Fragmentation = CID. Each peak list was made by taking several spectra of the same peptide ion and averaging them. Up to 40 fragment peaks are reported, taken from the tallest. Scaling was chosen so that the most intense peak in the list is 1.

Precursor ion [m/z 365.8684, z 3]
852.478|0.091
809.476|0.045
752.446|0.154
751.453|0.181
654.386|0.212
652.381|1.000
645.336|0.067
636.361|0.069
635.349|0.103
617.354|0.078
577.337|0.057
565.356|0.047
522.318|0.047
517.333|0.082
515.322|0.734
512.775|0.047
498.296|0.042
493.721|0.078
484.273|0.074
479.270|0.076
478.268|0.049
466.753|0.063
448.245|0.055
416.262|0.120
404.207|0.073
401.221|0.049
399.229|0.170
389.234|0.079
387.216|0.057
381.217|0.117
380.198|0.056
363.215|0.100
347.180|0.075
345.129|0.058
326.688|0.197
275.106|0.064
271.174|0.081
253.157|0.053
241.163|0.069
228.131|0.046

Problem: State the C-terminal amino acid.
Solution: Arginine, symbol R.

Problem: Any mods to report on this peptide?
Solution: No, nothing to report.

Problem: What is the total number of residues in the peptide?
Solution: 10 residues.

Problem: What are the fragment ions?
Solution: 416.262 y3 +QLR, 515.322 y4 +V, 652.381 y5 +H, 326.688 y5++, 751.453 y6 +V, 852.478 y7 +T, 484.273 y8++ +D, 512.775 y9++ +G, 345.129 b4, 271.174 y2-NH3, 399.229 y3-NH3, 498.296 y4-NH3, 635.349 y5-NH3, 228.131 internal VQ, 478.268 internal HVQL, 636.361 y5-NH3 M+1, 752.446 y6 M+1

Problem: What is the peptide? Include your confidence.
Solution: AGDTVHVQLR
Match probability: 99%

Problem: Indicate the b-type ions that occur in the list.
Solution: b4.

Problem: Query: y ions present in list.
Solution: y3, y4, y5, y6, y7, y8 and y9.

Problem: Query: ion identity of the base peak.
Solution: The peak at m/z 652.381 belongs to y5, i.e. the last 5 residues (HVQLR), charge 1+.